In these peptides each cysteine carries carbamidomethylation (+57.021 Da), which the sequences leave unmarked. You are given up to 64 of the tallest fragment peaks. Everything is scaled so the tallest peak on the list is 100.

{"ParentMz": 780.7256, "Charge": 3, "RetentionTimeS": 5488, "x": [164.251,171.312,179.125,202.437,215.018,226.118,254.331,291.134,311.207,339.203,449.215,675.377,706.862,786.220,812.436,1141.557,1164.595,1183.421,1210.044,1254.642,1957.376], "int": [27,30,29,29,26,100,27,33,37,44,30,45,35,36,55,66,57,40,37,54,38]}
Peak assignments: 675.377 = y6+; 812.436 = y7+ +H; 1141.557 = y10+ +DVD; 1254.642 = y11+ +L; 706.862 = y13++ +SA; 226.118 = b3+ +PGA; 339.203 = b4+ +L; 311.207 = a4+
Best candidate: PGALLCTNTSALDVDHLASQTR (fairly confident)
Formula: C97H162N30O35S | Theoretical neutral mass: 2339.1540 Da | Precursor error: +0.4 ppm | Explained intensity: 50% | Bonds covered: 7 of 21 | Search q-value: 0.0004 | Protein: Peroxisomal bifunctional enzyme (EHHADH, A0A671Z256) | Precursor neutral mass: 2339.155 Da

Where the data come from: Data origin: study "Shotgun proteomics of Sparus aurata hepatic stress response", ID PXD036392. The biological source of the sample is Sparus aurata. Sample conditions: material: liver; trial: net handling; time: 45 days. Protease used: trypsin. The mass spectrometer was Q Exactive.